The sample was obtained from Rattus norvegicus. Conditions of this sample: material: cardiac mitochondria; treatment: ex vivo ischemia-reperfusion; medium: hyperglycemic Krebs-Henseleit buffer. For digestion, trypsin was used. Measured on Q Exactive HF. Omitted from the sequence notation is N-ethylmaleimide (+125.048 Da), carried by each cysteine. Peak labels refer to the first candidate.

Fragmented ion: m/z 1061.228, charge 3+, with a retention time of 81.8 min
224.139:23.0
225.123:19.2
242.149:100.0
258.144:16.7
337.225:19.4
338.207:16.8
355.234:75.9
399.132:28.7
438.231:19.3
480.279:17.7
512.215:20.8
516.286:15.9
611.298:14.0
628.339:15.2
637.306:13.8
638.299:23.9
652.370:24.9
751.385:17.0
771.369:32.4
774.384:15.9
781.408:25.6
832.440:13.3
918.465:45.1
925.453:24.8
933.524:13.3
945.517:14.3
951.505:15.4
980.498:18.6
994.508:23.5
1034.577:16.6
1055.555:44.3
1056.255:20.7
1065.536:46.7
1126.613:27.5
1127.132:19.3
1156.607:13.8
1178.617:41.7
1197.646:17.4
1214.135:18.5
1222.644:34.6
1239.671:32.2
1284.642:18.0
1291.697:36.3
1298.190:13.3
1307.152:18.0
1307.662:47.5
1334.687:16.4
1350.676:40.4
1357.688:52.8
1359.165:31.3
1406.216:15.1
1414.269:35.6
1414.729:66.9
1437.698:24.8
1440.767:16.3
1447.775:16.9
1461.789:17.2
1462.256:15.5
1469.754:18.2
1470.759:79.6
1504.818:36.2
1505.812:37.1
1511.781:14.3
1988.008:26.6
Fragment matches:
224.139 → b2-H2O
225.123 → b2-NH3
242.149 → b2
258.144 → y2-NH3
337.225 → b3-H2O
338.207 → b3-NH3
355.234 → b3
438.231 → y3
652.370 → y5
774.384 → b13-NH3²⁺
781.408 → y6
918.465 → y7
1055.555 → parent-NH3³⁺
1065.536 → y8
1156.607 → y19²⁺
1178.617 → y9
1214.135 → y20²⁺
1222.644 → b11-NH3
1239.671 → b11
1291.697 → y10
1307.152 → y22²⁺
1307.662 → b23-NH3²⁺
1357.688 → y23²⁺
1447.775 → y12
1461.789 → y25-H2O²⁺
1462.256 → y25-NH3²⁺
1470.759 → y25²⁺
1504.818 → y13
1505.812 → y13 13C
Shortlist: {"QLLLTADDRVNPCIGGVILFHETLYQK": 0.99}
Modified residues: only the fixed ones | Molecular formula: C144H229N37O42S | Intensity explained: 57% | Backbone bonds with an ion: 16 of 26 | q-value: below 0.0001 | Precursor neutral mass: 3180.662 Da